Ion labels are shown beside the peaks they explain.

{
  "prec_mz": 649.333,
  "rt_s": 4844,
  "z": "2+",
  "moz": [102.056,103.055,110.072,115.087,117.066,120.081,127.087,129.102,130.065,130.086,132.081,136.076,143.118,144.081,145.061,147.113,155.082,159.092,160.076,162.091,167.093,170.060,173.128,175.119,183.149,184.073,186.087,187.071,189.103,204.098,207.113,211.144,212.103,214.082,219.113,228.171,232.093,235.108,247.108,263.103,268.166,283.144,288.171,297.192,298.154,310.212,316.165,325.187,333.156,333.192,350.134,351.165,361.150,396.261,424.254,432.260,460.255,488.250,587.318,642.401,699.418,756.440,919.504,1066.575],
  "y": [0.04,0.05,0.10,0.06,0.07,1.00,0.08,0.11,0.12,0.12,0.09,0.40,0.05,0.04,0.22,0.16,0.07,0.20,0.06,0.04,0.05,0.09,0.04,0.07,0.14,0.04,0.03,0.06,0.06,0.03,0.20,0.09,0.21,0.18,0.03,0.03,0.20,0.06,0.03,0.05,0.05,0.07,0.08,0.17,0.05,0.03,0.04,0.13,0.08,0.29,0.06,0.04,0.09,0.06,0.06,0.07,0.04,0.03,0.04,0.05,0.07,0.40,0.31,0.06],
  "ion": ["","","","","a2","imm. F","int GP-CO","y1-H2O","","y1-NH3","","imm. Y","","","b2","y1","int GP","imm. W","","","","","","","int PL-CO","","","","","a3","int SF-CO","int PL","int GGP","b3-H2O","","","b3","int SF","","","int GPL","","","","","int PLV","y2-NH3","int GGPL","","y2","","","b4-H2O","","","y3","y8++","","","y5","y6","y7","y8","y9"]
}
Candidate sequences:
- SGSFYGGPLVWK, probability 0.99
Molecular formula: C63H88N14O16
Theoretical neutral mass: 1296.6503 Da
Intensity explained: 73%
Measured neutral mass: 1296.651 Da

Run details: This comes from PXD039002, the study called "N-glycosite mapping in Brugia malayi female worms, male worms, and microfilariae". The sample originates from Brugia malayi. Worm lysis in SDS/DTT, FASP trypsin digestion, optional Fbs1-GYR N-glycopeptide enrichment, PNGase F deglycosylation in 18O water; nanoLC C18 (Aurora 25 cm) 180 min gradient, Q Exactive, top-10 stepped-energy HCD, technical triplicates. Sample details: material: microfilariae; time: microfilariae; treatment: PNGase F deglycosylation in 18O water; extract: total tryptic peptides (no enrichment). The enzyme used for digestion was trypsin. Fragment spectra were generated by HCD and measured on Q Exactive.